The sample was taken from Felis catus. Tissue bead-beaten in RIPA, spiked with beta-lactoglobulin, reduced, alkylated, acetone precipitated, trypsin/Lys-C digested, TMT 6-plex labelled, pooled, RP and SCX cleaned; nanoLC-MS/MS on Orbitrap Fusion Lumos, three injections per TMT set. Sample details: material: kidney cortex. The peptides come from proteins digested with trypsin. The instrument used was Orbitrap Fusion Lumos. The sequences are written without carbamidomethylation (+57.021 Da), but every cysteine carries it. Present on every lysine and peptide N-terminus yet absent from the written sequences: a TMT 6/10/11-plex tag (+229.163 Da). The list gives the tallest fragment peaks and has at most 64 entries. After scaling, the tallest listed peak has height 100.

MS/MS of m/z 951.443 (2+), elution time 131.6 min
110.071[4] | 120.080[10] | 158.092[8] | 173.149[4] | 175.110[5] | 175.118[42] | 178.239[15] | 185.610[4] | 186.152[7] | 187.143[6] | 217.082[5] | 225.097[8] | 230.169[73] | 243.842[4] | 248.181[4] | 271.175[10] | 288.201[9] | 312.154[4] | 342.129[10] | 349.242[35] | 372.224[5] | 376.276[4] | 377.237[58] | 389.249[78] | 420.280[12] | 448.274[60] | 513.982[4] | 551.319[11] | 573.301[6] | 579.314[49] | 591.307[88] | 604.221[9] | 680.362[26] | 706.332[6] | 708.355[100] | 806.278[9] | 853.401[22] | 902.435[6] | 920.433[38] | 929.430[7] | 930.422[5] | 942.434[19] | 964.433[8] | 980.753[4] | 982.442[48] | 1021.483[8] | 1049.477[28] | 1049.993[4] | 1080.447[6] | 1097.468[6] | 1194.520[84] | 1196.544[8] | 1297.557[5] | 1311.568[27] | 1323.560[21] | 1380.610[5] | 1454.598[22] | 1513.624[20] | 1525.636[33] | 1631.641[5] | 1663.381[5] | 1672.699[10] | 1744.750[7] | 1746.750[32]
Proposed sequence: FAMEPDEFDSDTLR (0.99)
Chemical formula: C80[13C]4H125N18[15N]O29S
Intensity explained: 86%
Bond coverage: 12 of 13
Protein: Protein disulfide-isomerase (PDIA4, A0ABI8A4T8)
Position in protein: 636-649
Protein's organism: Felis catus
Measured neutral mass: 1900.871 Da
Order not fixed by the main ion series: S10-D11
Annotated peaks:
* 120.08 = Imm-F
* 158.09 = y1-NH3
* 175.12 = y1
* 217.08 = internal DT
* 230.17 = whole tag
* 271.18 = y2-NH3
* 288.20 = y2
* 342.13 = internal EPD
* 349.24 = a1
* 372.22 = y3-NH3
* 377.24 = b1
* 389.25 = y3
* 420.28 = a2
* 448.27 = b2
* 551.32 = a3
* 573.30 = y5-H2O
* 579.31 = b3
* 591.31 = y5
* 604.22 = internal PDEFD
* 680.36 = a4
* 706.33 = y6
* 708.36 = b4
* 853.40 = y7
* 920.43 = b6
* 942.43 = p-H2O++
* 964.43 = y8-H2O
* 982.44 = y8
* 1021.48 = a7
* 1049.48 = b7
* 1080.45 = y9-NH3
* 1097.47 = y9
* 1194.52 = y10
* 1196.54 = b8
* 1311.57 = b9
* 1323.56 = y11
* 1454.60 = y12
* 1513.62 = b11
* 1525.64 = y13